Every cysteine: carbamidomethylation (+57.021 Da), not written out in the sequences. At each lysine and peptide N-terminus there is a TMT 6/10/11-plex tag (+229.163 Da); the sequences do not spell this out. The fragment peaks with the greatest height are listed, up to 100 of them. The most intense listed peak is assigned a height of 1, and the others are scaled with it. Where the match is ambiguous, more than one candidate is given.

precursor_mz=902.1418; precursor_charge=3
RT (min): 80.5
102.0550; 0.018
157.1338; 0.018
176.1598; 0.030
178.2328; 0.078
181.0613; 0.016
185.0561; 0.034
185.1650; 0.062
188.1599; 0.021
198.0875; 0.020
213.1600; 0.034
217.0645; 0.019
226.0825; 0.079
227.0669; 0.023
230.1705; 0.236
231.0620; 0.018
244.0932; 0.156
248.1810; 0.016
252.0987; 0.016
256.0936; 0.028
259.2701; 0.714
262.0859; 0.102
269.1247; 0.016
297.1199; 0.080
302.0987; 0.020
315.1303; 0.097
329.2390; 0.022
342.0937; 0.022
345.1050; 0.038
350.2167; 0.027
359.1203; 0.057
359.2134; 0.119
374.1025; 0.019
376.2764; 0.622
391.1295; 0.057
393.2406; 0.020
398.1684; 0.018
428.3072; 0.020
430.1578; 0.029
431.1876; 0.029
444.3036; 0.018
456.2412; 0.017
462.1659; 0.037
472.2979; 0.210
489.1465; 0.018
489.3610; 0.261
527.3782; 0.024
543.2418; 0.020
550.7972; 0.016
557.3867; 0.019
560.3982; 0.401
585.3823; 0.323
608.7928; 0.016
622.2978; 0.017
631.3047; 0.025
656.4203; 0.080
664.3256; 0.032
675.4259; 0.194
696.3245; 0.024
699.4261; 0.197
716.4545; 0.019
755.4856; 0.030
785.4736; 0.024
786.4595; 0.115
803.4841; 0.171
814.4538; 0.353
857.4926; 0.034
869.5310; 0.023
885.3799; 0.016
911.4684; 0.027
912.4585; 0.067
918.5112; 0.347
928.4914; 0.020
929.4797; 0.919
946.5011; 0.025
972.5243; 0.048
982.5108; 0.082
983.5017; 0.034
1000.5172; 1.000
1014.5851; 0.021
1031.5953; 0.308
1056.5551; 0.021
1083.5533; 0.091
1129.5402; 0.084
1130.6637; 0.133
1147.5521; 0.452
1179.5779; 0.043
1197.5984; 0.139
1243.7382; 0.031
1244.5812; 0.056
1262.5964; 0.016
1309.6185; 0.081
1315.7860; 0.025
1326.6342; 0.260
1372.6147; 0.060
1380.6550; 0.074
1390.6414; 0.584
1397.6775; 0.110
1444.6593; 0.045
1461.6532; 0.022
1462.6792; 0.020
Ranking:
* ELLNDDAM[Oxidation]NEALVIDQDAIK (prob. 99%)
Formula: C110[13C]8H196N26[15N]2O41S | Theoretical neutral mass: 2703.4043 Da | Explained intensity: 81% | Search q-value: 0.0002 | From protein: Spore germination protein GerD (gerD, P16450) | Order not fixed by the main ion series: N9-E10
Ions assigned: {"imm E": 102.0550, "internal LV-CO": 185.1650, "internal LV": 213.1600, "internal NE-H2O": 226.0825, "intact tag": 230.1705, "internal DD": 231.0620, "internal NE": 244.0932, "internal M[Oxidation]N": 262.0859, "internal NEA-H2O": 297.1199, "internal DDA": 302.0987, "internal NEA": 315.1303, "internal NDD": 345.1050, "internal DQD": 359.1203, "b1": 359.2134, "y1": 376.2764, "internal M[Oxidation]NE": 391.1295, "y5-H2O(2+)": 393.2406, "internal DQDA": 430.1578, "a2": 444.3036, "internal AM[Oxidation]NE": 462.1659, "b2": 472.2979, "y2": 489.3610, "a3": 557.3867, "y3": 560.3982, "b3": 585.3823, "y4": 675.4259, "b4": 699.4261, "y5-H2O": 785.4736, "y5-NH3": 786.4595, "y5": 803.4841, "b5": 814.4538, "b6-H2O": 911.4684, "b6-NH3": 912.4585, "y6": 918.5112, "b6": 929.4797, "a7": 972.5243, "b7-H2O": 982.5108, "b7": 1000.5172, "y7": 1031.5953, "b8-CH4SO": 1083.5533, "b8-H2O": 1129.5402, "y8": 1130.6637, "b8": 1147.5521, "b9-CH4SO": 1197.5984, "y9": 1243.7382, "b10-CH4SO": 1326.6342, "b10": 1390.6414, "b11-CH4SO": 1397.6775, "b11-NH3": 1444.6593}

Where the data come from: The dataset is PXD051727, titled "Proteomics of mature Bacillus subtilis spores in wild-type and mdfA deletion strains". Taxon: Bacillus subtilis PY79. Sample conditions: strain: PY79; material: mature spores; extract: high pH reversed-phase peptide fraction; fraction: 1. Protease: trypsin. Run on Orbitrap Fusion.